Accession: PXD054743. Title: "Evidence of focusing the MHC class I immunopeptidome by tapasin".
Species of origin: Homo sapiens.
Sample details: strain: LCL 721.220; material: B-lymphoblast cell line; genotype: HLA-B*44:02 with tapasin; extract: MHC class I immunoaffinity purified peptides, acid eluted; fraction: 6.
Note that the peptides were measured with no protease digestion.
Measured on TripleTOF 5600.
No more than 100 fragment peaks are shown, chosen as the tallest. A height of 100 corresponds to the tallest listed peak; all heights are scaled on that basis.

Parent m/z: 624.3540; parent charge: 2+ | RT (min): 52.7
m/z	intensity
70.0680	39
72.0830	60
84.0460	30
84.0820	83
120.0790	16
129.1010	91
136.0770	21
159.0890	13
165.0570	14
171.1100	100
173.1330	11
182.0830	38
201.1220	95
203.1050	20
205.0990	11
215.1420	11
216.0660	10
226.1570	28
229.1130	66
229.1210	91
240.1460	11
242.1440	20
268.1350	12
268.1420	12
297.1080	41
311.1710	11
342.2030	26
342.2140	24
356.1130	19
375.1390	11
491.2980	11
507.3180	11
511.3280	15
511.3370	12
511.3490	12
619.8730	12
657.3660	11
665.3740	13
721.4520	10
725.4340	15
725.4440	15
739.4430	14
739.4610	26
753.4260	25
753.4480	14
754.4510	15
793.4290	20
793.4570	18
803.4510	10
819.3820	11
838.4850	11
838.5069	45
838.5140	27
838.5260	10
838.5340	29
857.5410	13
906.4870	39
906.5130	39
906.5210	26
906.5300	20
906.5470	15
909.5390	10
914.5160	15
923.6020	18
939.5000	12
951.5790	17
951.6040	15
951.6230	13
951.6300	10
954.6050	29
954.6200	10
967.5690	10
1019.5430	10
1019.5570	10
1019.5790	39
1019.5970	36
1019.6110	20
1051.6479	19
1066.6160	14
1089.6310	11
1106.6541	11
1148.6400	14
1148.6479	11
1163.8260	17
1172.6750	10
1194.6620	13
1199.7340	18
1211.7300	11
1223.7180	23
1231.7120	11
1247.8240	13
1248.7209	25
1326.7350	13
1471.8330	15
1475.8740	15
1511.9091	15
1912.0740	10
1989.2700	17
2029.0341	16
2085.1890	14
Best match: VEILQRVIDY
Posterior probability: 0.99
PTMs: none
Intensity explained: 28%
Bonds covered: 9 of 9
Protein match: DNA-binding protein inhibitor ID-3 (ID3, Q02535)
Organism: Homo sapiens
Neutral mass: 1246.693 Da
Identified fragments: 201.1220 [a2+]; 229.1210 [b2+]; 72.0830 [immonium V]; 297.1080 [y2+]; 906.5130 [y7+]; 182.0830 [y1+]; 1019.5970 [y8+]; 84.0460 [immonium E-H2O]; 838.5140 [b7+]; 342.2030 [b3+]; 136.0770 [immonium Y]; 793.4290 [y6+]; 951.6040 [b8+]; 739.4430 [b6+]; 1148.6400 [y9+]; 1066.6160 [b9+]; 665.3740 [y5+]; 511.3370 [int. ILQR]; 721.4520 [b6-H2O+]